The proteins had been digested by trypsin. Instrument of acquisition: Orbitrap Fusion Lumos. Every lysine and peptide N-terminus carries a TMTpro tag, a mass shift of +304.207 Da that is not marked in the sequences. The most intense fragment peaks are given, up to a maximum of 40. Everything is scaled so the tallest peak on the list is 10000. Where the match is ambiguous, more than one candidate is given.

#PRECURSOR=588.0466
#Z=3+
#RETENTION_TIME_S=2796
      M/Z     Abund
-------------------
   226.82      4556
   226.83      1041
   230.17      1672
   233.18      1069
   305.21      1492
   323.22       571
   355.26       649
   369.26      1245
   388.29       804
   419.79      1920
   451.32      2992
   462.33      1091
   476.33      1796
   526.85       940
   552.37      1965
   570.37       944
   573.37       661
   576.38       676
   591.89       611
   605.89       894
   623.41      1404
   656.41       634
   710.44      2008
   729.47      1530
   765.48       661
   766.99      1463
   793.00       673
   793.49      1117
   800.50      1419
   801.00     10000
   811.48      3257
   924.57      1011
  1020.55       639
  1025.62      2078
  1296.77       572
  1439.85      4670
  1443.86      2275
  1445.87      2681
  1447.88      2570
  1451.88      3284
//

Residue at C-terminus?
K = lysine.

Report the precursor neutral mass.
Using (m/z − 1.00728) × 3, the mass is 1761.118 Da.

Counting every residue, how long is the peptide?
8 residues long.

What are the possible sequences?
{"KTLTSATK": "99%"}

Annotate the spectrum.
{"whole tag": 305.21, "b1++": 369.26, "b2++": 419.79, "y1+": 451.32, "b3++": 476.33, "b4++": 526.85, "y2+": 552.37, "b5++": 570.37, "b6++": 605.89, "y3+": 623.41, "b7++": 656.41, "y4+": 710.44, "y5+": 811.48, "y6+": 924.57, "y7+": 1025.62}